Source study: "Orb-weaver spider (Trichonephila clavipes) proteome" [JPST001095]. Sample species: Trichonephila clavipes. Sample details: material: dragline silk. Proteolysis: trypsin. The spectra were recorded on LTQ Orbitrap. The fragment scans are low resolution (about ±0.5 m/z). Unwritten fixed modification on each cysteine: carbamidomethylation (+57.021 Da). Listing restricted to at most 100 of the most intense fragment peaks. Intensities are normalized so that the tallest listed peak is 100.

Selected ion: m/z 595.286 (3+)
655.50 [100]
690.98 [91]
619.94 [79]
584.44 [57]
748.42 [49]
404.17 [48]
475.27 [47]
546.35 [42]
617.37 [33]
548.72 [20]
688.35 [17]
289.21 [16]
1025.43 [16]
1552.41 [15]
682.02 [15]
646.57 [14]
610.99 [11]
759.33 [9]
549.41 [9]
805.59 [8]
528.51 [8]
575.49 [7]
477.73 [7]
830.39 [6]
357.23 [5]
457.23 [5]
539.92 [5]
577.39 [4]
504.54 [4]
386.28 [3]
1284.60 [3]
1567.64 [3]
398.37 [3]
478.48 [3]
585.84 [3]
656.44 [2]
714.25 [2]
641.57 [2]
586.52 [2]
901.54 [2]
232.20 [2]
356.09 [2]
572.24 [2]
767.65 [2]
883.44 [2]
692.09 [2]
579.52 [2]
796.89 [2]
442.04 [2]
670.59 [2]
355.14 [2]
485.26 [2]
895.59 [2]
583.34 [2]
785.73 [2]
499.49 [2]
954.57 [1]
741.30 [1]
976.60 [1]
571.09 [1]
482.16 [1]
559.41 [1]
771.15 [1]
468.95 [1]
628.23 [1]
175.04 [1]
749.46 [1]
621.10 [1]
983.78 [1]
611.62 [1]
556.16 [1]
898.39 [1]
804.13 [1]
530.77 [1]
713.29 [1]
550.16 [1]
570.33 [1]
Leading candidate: GRGPGGESGGAAAAAAAADGGR - 50% / GRGPGGDSGAAAAAAAAADGGR - 40%
Marked peaks for the leading candidate: 232.20 (y2), 289.21 (y3), 386.28 (y4-H2O), 404.17 (y4), 457.23 (y5-H2O), 475.27 (y5), 539.92 (b14-H2O 2+), 546.35 (y6), 548.72 (b14 2+), 575.49 (b15-H2O 2+), 584.44 (b15 2+), 610.99 (b16-H2O 2+ or b7), 617.37 (y7), 619.94 (b16 2+), 646.57 (b17-H2O 2+), 655.50 (b17 2+), 682.02 (b18-H2O 2+), 688.35 (y8), 690.98 (b18 2+), 748.42 (b19 2+), 759.33 (y9), 805.59 (b21 2+), 830.39 (y10), 901.54 (y11), 1025.43 (b13), 1284.60 (y16-H2O), 1552.41 (b20)